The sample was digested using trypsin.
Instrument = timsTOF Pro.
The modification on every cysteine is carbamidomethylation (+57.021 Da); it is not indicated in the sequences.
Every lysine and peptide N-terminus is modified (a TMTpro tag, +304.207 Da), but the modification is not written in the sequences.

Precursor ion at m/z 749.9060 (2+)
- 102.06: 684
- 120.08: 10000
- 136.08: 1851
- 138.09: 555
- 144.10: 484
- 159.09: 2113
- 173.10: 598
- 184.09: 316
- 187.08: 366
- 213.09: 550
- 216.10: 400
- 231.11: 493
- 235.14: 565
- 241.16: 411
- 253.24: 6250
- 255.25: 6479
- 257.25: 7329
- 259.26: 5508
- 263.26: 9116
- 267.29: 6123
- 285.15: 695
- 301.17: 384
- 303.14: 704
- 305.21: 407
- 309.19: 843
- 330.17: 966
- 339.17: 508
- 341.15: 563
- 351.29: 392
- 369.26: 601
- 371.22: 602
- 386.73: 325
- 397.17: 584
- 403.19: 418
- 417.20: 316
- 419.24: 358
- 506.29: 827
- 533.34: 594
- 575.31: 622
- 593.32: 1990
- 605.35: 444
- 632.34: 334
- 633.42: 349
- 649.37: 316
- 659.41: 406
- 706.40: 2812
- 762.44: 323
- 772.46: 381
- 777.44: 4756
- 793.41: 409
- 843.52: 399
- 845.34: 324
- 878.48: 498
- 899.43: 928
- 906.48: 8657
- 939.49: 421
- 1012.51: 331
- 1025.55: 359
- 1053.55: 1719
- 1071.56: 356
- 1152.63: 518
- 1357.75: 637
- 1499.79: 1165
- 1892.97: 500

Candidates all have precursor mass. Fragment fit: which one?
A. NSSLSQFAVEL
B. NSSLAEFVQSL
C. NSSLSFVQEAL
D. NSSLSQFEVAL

Choice B (NSSLAEFVQSL). Series b and y, matched ions: 5 for A, 7 for B, 5 for C and 5 for D.

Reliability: 98%
Fragment annotation: 793.41: y7+, 506.29: b2+, 593.32: b3+, 706.40: b4+, 777.44: b5+, 906.48: b6+, 1053.55: b7+, 575.31: b3-H2O+, 120.08: Imm-F, 305.21: cleaved tag